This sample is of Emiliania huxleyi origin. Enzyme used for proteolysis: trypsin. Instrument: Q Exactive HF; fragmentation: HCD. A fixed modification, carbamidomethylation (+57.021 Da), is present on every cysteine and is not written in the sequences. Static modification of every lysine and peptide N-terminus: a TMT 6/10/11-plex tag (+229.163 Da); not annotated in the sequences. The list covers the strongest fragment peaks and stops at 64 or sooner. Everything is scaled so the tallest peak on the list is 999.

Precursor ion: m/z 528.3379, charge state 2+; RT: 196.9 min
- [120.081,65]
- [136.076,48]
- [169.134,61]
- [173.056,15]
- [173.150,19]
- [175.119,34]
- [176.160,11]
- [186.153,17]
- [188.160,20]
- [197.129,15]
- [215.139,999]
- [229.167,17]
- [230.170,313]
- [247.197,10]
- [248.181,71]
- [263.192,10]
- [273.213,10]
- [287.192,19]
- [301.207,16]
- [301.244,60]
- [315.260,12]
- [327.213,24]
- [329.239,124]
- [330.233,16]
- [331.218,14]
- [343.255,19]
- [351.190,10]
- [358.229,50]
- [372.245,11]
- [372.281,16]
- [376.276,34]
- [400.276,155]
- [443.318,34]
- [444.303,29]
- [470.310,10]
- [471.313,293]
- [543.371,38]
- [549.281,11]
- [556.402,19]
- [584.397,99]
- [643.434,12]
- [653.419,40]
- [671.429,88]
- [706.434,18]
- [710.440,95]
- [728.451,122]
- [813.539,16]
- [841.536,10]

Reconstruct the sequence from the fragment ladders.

The precursor m/z of 528.3379 at charge 2+ translates to a neutral mass of 1054.661 Da.

We read the b series from the N-terminus, starting from a proton (1.007):
b1 329.239: +328.232 = V with the terminal +229.16
b2 400.276: +71.037 = A
b3 471.313: +71.037 = A
b4 584.397: +113.084 = L/I
b5 671.429: +87.032 = S
b6 728.451: +57.022 = G
b7 841.536: +113.085 = L/I
Delta (MH+ - H2O - last b): 196.12 = a gap that fits P + V (order open)

The steps fix VAALSGL[196.12], where a mass stands for residues that they leave open. Leu and Ile weigh the same, so both are written L.

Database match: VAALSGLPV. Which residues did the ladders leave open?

Gap 196.12 -> PV (196.121)
Its calculated mass is 1054.659 Da, and the precursor gives 1054.661.

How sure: 0.99
Fragment assignments: 215.139 = y2, 329.239 = b1, 400.276 = b2, 471.313 = b3, 584.397 = b4, 671.429 = b5, 728.451 = b6, 841.536 = b7, 197.129 = y2-H2O, 653.419 = b5-H2O, 710.440 = b6-H2O, 301.244 = a1, 372.281 = a2, 443.318 = a3, 556.402 = a4, 643.434 = a5, 813.539 = a7, 230.170 = tag ion